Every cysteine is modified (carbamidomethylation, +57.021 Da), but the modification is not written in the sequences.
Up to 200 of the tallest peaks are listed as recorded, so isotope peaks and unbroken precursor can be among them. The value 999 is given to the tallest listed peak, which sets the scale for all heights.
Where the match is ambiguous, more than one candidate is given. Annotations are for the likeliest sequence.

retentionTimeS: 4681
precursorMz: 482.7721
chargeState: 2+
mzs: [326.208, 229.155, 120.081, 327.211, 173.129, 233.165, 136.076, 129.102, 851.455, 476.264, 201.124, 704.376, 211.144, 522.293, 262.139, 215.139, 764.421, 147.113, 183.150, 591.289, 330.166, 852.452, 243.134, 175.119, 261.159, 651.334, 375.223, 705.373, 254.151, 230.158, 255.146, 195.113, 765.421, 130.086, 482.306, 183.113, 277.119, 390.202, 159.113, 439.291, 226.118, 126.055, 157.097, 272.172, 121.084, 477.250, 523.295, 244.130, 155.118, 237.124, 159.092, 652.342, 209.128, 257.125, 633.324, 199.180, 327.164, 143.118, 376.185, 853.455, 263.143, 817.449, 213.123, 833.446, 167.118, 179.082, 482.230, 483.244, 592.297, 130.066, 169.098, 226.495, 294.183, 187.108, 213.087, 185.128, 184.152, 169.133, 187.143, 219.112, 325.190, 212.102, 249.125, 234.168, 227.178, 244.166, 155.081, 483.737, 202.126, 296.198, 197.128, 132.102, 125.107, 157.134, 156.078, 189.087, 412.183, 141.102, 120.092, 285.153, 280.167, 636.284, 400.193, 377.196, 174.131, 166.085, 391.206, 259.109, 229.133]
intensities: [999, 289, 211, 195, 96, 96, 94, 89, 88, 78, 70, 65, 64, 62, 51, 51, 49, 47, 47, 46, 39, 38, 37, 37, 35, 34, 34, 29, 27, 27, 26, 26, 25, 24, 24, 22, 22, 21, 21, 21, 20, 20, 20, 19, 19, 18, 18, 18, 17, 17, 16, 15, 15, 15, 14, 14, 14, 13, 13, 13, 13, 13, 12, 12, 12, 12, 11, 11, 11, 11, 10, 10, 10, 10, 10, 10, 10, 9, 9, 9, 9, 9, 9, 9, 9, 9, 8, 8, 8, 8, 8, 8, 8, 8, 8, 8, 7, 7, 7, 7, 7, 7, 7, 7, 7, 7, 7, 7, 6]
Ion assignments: 147.113 -> y1 +K, 262.139 -> y2 +D, 375.223 -> y3 +L, 522.293 -> y4 +F, 651.334 -> y5 +E, 764.421 -> y6 +L, 851.455 -> y7 +S, 201.124 -> b2 +LS, 129.102 -> y1-H2O, 130.086 -> y1-NH3, 244.130 -> y2-H2O, 633.324 -> y5-H2O, 833.446 -> y7-H2O, 183.113 -> b2-H2O, 296.198 -> b3-H2O, 173.129 -> a2, 330.166 -> SLE internal, 376.185 -> FLD internal, 390.202 -> LEF internal, 120.081 -> Imm-F, 121.084 -> Imm-F M+1, 174.131 -> a2 M+1, 202.126 -> b2 M+1, 263.143 -> y2 M+1, 391.206 -> LEF internal M+1, 523.295 -> y4 M+1, 652.342 -> y5 M+1, 765.421 -> y6 M+1, 852.452 -> y7 M+1, 853.455 -> y7 M+2
ID: LSLEFLDK
Est. probability: 99%
Modified residues: none
Precursor mass error: +2.0 ppm
Share of listed intensity explained: 28%
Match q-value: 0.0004
Neutral mass: 963.530 Da
Residues whose order the peaks leave open: none

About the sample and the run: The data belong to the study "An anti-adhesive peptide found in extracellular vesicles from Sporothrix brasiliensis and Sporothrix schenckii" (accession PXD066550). The sample was prepared from Sporothrix sp. Enzyme used for proteolysis: trypsin. Acquired on Orbitrap Exploris 480 with HCD.